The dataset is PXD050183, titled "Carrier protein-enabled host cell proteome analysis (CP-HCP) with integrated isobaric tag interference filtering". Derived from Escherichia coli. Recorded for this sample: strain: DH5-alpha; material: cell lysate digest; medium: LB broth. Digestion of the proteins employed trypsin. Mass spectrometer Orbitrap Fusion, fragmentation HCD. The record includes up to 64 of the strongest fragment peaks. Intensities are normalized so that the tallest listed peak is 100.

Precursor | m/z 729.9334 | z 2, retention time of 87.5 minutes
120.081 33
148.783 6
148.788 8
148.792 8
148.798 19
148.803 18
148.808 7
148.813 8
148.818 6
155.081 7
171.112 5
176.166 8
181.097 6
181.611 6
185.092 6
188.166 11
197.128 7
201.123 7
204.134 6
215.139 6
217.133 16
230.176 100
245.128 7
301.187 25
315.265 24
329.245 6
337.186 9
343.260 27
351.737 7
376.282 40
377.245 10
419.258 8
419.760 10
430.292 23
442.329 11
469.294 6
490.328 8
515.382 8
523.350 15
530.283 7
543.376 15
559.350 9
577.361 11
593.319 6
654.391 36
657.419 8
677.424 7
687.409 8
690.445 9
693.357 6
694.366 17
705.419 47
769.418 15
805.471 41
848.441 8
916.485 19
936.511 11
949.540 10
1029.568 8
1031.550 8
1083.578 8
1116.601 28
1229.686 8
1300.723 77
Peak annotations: 376.28 is y1, 523.35 is y2, 654.39 is y3, 769.42 is y4, 916.49 is y5, 1029.57 is y6, 1116.60 is y7, 343.26 is b1, 430.29 is b2, 543.38 is b3, 690.45 is b4, 805.47 is b5, 936.51 is b6, 1083.58 is b7, 315.27 is a1, 515.38 is a3, 120.08 is F immonium
Assignment: [+229.1629]-ISLFDMFK[+229.1629]
Chance of being right: 0.99
Modified residues: a TMT 6/10/11-plex tag on the N-terminus and a TMT 6/10/11-plex tag on K8 | Formula: C64[13C]8H113N11[15N]2O16S | Mass error: +11.3 ppm | Share of listed intensity explained: 37% | Cleavages seen: 7 of 7 | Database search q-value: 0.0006 | Source protein: L-serine dehydratase 1 (sdaA, P16095) | Position in protein: 2-9 | Species: Escherichia coli | Measured neutral mass: 1457.852 Da | Order not shown by the fragments: none